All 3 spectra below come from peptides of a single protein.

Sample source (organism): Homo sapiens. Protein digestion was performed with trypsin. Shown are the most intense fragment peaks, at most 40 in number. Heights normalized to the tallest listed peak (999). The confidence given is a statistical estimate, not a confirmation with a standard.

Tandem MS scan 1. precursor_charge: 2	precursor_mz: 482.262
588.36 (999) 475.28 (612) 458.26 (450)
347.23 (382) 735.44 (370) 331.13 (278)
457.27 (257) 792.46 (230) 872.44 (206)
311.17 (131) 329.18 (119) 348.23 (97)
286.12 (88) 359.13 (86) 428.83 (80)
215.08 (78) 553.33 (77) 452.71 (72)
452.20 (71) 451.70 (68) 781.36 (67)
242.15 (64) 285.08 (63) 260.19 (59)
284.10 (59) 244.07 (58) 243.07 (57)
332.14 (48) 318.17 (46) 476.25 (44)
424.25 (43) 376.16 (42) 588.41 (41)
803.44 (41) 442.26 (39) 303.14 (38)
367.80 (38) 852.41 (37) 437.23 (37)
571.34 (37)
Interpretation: [Carbamidomethyl]-NGFIQSLK
Probability correct: 0.85
Competing matches: anything else, 0.15
Matched peaks:
242.15,IQ internal
260.19,y2
311.17,IQS-H2O internal
329.18,IQS internal
347.23,y3
359.13,b3-NH3
376.16,b3
442.26,IQSL internal
457.27,y4-H2O
458.26,y4-NH3
475.28,y4
476.25,FIQS internal
571.34,y5-NH3
588.36,y5
735.44,y6
792.46,y7

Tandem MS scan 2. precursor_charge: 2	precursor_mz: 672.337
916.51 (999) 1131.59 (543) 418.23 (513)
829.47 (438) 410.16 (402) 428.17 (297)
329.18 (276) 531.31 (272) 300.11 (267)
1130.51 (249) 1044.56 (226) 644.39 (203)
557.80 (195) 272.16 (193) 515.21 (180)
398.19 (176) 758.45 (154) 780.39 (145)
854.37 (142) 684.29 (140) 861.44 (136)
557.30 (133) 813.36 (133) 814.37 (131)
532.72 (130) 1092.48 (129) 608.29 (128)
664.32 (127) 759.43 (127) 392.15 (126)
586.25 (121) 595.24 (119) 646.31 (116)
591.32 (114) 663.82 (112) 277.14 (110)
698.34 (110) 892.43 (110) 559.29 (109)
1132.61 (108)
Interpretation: DPSQSANLLAEAK
Probability correct: 0.99
Matched peaks:
300.11,b3
329.18,y3-H2O
410.16,b4-H2O
418.23,y4
428.17,b4
515.21,b5
531.31,y5
557.30,y11-H2O++
586.25,b6
644.39,y6
663.82,prec-NH3++
664.32,prec-NH3++ M+1
758.45,y7
813.36,b8
829.47,y8
916.51,y9
1044.56,y10
1131.59,y11

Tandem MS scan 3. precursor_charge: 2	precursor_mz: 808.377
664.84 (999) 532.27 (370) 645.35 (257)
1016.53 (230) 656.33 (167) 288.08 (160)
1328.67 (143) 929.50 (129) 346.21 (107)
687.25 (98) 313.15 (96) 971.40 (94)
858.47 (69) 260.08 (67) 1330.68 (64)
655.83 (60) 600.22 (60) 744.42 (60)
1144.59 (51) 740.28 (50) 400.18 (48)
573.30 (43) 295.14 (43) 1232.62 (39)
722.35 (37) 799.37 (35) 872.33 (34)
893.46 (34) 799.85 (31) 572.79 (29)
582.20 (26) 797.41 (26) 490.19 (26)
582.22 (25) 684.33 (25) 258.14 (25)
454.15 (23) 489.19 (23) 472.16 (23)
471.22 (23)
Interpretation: [Carbamidomethyl]-DDPSQSANVLGEAQK
Probability correct: 0.85
Competing matches: anything else, 0.15
Matched peaks:
260.08,a2
288.08,b2
313.15,PSQ internal
346.21,y3
400.18,PSQS internal
471.22,PSQSA internal
472.16,b4
532.27,y5
600.22,b5
645.35,y6
655.83,y13-H2O++
656.33,y13-NH3++
664.84,y13++
687.25,b6
722.35,y14++
740.28,b7-H2O
744.42,y7
799.37,prec-H2O++
858.47,y8
872.33,b8
929.50,y9
971.40,b9
1016.53,y10
1144.59,y11
1328.67,y13

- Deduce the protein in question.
  Immunoglobulin G-binding protein A (spa, P38507, Staphylococcus aureus).

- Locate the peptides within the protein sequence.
  NGFIQSLK (62-69), DDPSQSANVLGEAQK (70-84), DPSQSANLLAEAK (190-202).

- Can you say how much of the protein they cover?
  36 of 508 amino acid residues (7%).